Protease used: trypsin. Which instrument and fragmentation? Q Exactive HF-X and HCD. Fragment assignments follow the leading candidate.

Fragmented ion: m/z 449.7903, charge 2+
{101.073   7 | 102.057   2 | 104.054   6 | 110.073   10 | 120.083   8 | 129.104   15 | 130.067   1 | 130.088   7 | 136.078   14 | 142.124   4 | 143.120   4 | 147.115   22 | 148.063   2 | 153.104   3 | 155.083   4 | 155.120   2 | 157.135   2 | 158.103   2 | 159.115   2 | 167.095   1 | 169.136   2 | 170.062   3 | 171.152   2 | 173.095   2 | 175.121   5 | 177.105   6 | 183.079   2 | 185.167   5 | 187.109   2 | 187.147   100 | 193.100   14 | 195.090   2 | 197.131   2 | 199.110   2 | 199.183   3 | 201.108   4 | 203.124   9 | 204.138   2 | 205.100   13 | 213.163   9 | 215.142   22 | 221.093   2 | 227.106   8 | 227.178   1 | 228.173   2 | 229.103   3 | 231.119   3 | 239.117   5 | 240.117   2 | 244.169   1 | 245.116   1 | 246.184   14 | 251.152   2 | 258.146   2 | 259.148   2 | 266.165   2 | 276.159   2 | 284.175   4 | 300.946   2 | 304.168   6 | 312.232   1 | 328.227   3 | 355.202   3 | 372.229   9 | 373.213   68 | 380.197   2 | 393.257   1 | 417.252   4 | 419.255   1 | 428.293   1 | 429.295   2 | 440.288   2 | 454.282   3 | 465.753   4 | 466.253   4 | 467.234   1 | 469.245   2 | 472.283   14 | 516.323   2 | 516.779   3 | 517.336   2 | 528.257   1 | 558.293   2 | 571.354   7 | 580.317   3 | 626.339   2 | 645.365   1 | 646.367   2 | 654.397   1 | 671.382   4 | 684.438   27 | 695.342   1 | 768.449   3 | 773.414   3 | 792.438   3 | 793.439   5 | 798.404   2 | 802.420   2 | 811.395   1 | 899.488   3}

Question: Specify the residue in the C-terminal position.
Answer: Lysine [K].

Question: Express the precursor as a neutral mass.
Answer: Subtract 1.00728 from the m/z and multiply the result by 2: 897.566 Da.

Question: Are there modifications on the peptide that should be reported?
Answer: Modifications to report: none.

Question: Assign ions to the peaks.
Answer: {"y1": 147.115, "y2": 276.159, "y3": 373.213, "y4": 472.283, "y5": 571.354, "y6": 684.438, "b2": 215.142, "b3": 328.227, "y1-H2O": 129.104, "y1-NH3": 130.088, "y2-H2O": 258.146, "y3-H2O": 355.202, "b2-H2O": 197.131, "a2": 187.147, "int LV-CO": 185.167, "int PE-CO": 199.110, "int IL-CO": 199.183, "int LV": 213.163, "int PE": 227.106, "int IL": 227.178, "int LVV": 312.232, "imm(E)": 102.057}

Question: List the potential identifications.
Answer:
1) TILVVPEK	secure, 99%

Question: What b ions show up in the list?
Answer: b2 and b3.

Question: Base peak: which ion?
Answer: Peak at m/z 187.147, assigned a2: the first 2 residues (TI), charge 1+, minus CO.